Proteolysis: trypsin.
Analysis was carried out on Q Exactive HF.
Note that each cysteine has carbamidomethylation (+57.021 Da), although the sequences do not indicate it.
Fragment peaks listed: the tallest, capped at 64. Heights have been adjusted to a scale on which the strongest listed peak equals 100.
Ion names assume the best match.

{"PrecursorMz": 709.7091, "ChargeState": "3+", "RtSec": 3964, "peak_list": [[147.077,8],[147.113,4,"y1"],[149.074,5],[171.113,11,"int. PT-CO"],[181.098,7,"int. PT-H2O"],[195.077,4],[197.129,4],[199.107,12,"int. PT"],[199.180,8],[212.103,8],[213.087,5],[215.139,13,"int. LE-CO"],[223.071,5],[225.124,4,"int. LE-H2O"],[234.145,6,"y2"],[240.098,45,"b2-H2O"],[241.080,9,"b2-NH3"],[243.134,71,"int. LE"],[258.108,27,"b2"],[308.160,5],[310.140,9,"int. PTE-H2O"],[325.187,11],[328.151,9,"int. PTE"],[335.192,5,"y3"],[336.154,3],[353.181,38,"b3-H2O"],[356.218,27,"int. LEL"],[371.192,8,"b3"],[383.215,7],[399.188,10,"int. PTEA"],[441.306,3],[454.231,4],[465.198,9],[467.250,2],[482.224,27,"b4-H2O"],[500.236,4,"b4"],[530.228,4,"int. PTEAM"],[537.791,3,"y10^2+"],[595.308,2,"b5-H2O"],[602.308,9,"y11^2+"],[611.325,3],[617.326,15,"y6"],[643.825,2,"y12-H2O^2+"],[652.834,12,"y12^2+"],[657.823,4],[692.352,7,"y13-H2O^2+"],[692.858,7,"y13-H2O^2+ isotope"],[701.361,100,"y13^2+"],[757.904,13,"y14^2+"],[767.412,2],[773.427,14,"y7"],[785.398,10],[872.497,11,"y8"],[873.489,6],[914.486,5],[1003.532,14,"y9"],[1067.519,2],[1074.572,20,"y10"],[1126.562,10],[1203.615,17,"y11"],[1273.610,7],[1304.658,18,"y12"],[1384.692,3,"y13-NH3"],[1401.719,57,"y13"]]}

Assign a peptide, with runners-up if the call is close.
EQLELIPTEAMVRPGQTSK (very high, 99%)

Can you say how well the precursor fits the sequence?
theoretical_mz=709.7087; error=+0.6 ppm.

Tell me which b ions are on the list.
b2, b3 and b4.

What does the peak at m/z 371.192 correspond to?
m/z 371.192 = b3; the first 3 residues (EQL), charge 1+.